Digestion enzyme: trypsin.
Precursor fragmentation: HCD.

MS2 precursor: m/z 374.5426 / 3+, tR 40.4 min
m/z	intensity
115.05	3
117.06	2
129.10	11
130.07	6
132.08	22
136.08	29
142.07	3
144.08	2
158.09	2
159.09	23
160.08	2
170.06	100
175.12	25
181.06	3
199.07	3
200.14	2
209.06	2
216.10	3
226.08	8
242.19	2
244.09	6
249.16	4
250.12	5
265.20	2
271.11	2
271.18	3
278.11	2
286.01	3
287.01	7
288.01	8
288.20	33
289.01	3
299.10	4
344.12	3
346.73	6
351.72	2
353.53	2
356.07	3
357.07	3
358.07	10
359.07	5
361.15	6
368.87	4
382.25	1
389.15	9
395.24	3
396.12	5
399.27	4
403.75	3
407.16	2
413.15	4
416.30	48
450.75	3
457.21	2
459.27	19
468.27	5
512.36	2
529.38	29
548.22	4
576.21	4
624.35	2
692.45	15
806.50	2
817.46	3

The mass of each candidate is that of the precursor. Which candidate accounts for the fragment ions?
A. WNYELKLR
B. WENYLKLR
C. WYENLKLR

Answer: B

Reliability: 0.99
Ion assignments: 136.08 = immonium Y | 158.09 = y1-NH3 | 159.09 = immonium W | 175.12 = y1 | 200.14 = y3-NH3^2 | 226.08 = internal EN-H2O | 242.19 = internal LK | 244.09 = internal EN | 250.12 = internal NY-CO | 265.20 = y4^2 | 271.18 = y2-NH3 | 278.11 = internal NY | 288.20 = y2 | 346.73 = y5^2 | 368.87 = p-NH3^3 | 389.15 = internal ENY-H2O | 395.24 = y6-NH3^2 | 399.27 = y3-NH3 | 403.75 = y6^2 | 407.16 = internal ENY | 413.15 = b3-NH3 | 416.30 = y3 | 459.27 = y7-H2O^2 | 468.27 = y7^2 | 512.36 = y4-NH3 | 529.38 = y4 | 576.21 = b4-NH3 | 692.45 = y5 | 806.50 = y6